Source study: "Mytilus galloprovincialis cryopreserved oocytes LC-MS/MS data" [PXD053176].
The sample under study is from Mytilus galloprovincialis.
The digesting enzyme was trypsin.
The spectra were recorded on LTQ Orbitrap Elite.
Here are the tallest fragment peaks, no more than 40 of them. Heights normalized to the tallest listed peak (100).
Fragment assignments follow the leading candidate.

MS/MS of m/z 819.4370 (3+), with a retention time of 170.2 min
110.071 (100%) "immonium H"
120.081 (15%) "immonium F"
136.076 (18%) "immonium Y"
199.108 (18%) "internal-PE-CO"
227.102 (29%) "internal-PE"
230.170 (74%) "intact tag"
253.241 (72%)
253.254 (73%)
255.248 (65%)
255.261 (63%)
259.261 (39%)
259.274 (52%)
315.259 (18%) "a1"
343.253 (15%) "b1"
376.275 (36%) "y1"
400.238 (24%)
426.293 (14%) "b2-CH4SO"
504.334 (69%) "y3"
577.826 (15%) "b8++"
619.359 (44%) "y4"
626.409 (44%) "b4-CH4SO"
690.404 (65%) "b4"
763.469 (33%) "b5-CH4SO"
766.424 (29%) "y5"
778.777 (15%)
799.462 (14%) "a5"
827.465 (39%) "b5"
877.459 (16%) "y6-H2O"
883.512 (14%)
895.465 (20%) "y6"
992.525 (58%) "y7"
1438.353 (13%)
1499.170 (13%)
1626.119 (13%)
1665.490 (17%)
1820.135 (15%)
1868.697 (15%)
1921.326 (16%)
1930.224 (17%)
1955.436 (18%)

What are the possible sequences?
(tmt)-IM(ox)LSHLVDYFPEFDGAK(tmt) (confidence 0.99)

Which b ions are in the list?
b1, b4, b5 and b8.

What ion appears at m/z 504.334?
You are looking at y3 at m/z 504.334, which corresponds to the last 3 residues (GAK), charge 1+.

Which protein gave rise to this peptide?
Guanine nucleotide-binding protein subunit alpha (MGAL_10B079922, A0A8B6GHF9), residues 259 to 275.